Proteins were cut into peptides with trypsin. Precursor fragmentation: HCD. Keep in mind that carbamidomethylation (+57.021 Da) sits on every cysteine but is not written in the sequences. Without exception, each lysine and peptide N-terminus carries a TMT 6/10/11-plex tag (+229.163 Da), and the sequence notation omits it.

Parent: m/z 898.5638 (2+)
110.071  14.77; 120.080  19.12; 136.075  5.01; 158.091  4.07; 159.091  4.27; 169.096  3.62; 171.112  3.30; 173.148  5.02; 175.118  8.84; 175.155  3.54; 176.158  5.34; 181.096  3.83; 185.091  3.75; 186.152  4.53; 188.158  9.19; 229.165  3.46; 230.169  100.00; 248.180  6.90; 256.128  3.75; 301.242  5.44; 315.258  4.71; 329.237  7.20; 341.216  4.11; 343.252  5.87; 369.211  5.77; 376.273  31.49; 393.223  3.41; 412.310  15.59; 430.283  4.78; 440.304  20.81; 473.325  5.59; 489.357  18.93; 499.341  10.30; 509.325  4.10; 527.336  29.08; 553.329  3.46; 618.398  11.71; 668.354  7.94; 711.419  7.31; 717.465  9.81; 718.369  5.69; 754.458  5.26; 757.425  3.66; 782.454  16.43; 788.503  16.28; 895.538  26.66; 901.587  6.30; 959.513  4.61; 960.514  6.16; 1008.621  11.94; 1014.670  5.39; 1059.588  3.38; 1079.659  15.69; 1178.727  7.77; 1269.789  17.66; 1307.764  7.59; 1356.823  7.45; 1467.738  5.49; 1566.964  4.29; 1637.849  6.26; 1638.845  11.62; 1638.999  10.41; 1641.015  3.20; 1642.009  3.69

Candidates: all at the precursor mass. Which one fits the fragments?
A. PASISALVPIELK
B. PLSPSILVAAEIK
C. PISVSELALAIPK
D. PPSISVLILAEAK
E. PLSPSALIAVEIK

E, peptide PLSPSALIAVEIK.

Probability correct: 0.99
Peak identities: 376.273 y1+, 489.357 y2+, 618.398 y3+, 717.465 y4+, 788.503 y5+, 901.587 y6+, 1014.670 y7+, 1269.789 y10+, 1356.823 y11+, 440.304 b2+, 527.336 b3+, 711.419 b5+, 782.454 b6+, 895.538 b7+, 1008.621 b8+, 1079.659 b9+, 1178.727 b10+, 1307.764 b11+, 509.325 b3-H2O+, 412.310 a2+, 499.341 a3+, 754.458 a6+, 171.112 internal-AV, 185.091 internal-SP, 256.128 internal-PSA, 369.211 internal-PSAL, 553.329 internal-PSALIA, 230.169 tag ion